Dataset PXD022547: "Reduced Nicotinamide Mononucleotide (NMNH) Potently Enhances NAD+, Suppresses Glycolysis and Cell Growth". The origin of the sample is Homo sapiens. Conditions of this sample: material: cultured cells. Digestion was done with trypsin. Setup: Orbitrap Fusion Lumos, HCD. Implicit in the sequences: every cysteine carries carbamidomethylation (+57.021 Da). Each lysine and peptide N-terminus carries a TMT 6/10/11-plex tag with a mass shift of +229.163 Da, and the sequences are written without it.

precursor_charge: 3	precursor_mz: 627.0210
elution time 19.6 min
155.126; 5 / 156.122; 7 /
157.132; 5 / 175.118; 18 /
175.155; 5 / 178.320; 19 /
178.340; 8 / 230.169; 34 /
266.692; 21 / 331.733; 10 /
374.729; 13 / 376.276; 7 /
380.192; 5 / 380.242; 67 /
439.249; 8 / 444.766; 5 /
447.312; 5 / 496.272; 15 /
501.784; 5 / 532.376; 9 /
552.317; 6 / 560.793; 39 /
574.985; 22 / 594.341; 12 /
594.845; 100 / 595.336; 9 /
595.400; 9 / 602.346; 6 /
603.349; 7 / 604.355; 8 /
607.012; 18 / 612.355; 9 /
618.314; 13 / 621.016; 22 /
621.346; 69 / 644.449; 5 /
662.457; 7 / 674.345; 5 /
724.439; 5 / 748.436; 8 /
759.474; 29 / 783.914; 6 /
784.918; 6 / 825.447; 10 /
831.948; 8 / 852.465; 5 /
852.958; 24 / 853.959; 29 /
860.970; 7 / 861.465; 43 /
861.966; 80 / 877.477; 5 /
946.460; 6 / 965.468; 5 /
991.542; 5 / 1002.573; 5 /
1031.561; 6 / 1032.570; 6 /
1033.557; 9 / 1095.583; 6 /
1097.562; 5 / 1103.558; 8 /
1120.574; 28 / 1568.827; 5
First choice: GKN[+0.9840]ENESEKR (99%)
Calculated mass: 1878.0415 Da
Precursor error: -0.2 ppm
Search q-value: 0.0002
Measured neutral mass: 1878.041 Da
Order taken from the database: G1-K2, S7-E8
Fragment annotation: 621.346 [p-17^3], 380.242 [b3^2], 560.793 [y7^2], 230.169 [whole tag], 759.474 [b3], 1120.574 [y7], 852.958 [b9^2], 621.016 [p-18^3], 266.692 [y2^2], 175.118 [y1], 496.272 [y6^2], 618.314 [y8^2], 374.729 [y4^2], 532.376 [y2], 1103.558 [y7-17], 439.249 [y5^2], 501.784 [b5^2], 877.477 [y5], 1002.573 [b5], 444.766 [b4^2], 644.449 [b2], 674.345 [b8^2], 991.542 [y6]